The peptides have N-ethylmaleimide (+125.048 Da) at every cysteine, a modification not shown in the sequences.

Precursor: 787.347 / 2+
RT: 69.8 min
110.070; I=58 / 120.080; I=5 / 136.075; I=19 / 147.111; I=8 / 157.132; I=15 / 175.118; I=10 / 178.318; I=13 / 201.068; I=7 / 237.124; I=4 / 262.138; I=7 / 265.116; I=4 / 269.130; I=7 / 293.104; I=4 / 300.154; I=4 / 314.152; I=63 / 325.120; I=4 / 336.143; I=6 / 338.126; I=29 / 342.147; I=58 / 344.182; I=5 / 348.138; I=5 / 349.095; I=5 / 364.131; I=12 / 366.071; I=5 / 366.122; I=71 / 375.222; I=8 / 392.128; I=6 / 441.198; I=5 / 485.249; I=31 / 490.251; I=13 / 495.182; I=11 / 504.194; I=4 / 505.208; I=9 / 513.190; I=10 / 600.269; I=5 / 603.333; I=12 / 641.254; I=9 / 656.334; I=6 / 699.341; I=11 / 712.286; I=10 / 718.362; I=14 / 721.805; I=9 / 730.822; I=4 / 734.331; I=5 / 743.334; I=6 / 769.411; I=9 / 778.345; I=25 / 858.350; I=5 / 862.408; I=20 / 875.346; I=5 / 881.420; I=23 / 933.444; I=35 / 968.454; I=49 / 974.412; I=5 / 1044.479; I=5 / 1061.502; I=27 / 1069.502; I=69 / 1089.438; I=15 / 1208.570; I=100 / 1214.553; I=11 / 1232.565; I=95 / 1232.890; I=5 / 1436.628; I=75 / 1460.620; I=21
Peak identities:
175.12 → y1
485.25 → y3
699.34 → y5
862.41 → y6
933.44 → y7
1061.50 → y8
1208.57 → y9
1436.63 → y10
366.12 → b2
513.19 → b3
641.25 → b4
712.29 → b5
875.35 → b6
974.41 → b7
1089.44 → b8
1044.48 → y8-NH3
495.18 → b3-H2O
338.13 → a2
778.35 → precursor-H2O(2+)
110.07 → imm H
120.08 → imm F
136.08 → imm Y
Peptide: HCFQAYVDYFR (confidence 0.99)
Bond coverage: 9 of 10
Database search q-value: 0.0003
Measured neutral mass: 1572.679 Da
Order not fixed by the main ion series: Y9-F10

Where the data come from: The study covers Yarrowia lipolytica and Rhodotorula toruloides. The sample: strain: IFO0880; material: cells; method: label-free data-dependent acquisition, Orbitrap Fusion Lumos. Digestion of the proteins employed trypsin. Frag. method: HCD.